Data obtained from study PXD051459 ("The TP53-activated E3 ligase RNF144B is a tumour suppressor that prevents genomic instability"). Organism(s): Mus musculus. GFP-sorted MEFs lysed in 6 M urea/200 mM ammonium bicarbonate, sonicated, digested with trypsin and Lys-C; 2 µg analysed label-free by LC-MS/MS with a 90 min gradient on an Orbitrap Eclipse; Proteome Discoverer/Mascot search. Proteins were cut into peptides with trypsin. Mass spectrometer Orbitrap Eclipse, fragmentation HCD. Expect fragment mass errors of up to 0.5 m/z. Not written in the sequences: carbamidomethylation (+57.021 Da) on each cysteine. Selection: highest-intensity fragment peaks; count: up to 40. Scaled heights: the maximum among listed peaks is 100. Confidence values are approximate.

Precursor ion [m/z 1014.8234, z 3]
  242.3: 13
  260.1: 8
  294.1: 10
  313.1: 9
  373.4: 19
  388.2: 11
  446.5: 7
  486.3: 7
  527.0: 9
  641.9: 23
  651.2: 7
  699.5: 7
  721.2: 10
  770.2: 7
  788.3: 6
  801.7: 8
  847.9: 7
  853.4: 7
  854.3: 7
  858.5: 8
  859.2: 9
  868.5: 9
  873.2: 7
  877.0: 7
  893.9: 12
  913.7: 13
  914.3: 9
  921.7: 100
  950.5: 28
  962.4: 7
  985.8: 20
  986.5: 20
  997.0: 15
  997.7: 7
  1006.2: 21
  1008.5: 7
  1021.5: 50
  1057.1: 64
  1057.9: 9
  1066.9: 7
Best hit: TALQSGDDAAAAEPFAEDSCAARPLALPAR
Chance of being right: 90%
Competing matches: nothing close
Theoretical neutral mass: 3041.4513 Da | Error: -0.9 ppm | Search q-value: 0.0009 | Protein match: Zinc finger HIT domain-containing protein 2 (Znhit2, Q9QY66) | Taxon: Mus musculus | Residues the ladder does not order: T1-Q4, S5-D8, F15-D18, S19-L25, A26-R30
Explained peaks:
921.7,y17^2+
1057.1,y20^2+
1021.5,y19^2+
641.9,y12^2+
986.5,y18^2+
859.2,b9
527.0,y5
877.0,y26^3+
873.2,y16^2+
770.2,b8-H2O
788.3,b8